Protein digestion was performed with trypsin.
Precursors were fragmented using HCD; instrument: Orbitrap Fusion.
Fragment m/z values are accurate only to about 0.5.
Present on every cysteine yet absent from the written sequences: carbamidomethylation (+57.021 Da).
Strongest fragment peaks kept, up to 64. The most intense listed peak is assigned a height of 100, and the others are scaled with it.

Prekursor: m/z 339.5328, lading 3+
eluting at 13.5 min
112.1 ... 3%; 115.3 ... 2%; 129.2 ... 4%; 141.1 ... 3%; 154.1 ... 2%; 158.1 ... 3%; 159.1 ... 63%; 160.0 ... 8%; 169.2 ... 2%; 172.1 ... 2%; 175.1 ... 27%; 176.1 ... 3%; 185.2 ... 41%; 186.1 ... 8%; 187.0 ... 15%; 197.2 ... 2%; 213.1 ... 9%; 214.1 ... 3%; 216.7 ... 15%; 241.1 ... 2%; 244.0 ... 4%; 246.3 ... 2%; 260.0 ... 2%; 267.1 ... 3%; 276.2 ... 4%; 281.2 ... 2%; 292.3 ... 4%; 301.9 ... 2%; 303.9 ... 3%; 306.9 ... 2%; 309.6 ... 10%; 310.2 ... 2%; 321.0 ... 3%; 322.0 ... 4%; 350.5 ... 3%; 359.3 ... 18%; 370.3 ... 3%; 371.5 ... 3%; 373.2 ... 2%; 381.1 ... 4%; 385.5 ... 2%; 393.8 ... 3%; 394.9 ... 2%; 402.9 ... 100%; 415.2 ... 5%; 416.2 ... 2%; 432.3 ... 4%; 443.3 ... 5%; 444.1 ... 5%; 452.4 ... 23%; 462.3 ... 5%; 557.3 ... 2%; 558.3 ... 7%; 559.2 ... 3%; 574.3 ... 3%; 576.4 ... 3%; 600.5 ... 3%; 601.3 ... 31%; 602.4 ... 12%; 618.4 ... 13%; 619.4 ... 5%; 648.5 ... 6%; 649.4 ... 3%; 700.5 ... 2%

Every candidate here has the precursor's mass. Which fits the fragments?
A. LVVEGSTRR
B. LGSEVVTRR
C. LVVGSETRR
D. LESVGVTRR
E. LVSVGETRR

LVSVGETRR, listed as E.

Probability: 99%
Fragment assignments:
175.1 y1
432.3 y3
216.7 y3++
618.4 y5
309.6 y5++
359.3 y6++
402.9 y7++
452.4 y8++
213.1 b2
185.2 a2
619.4 y5 iso1